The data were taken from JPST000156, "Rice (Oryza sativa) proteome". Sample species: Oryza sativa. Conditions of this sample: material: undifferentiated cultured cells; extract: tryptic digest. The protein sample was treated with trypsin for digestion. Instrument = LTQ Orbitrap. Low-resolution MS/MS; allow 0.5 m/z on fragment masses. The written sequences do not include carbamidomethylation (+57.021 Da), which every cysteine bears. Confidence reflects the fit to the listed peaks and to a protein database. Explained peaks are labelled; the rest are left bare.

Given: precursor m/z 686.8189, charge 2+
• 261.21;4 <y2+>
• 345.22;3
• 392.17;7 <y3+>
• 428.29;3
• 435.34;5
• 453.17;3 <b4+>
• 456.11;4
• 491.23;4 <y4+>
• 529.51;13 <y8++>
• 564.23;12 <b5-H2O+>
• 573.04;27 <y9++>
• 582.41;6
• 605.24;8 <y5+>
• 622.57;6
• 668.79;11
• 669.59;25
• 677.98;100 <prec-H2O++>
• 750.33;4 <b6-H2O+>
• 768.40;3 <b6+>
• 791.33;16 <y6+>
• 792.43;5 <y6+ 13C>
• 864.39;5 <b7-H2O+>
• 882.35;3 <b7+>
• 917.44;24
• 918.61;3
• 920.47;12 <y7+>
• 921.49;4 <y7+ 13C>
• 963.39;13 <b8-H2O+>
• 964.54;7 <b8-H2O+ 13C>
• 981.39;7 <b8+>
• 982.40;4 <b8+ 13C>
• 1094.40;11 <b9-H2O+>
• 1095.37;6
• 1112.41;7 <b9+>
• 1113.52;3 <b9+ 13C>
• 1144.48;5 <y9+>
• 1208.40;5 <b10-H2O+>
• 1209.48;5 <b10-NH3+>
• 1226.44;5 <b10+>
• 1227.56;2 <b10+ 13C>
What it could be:
1. EVSHEWNVMNK (prob. 99%)
Modified residues: none
Chemical formula: C59H89N17O19S
Error: -0.6 ppm
Observed mass: 1371.623 Da
Order not shown by the fragments: E1-V2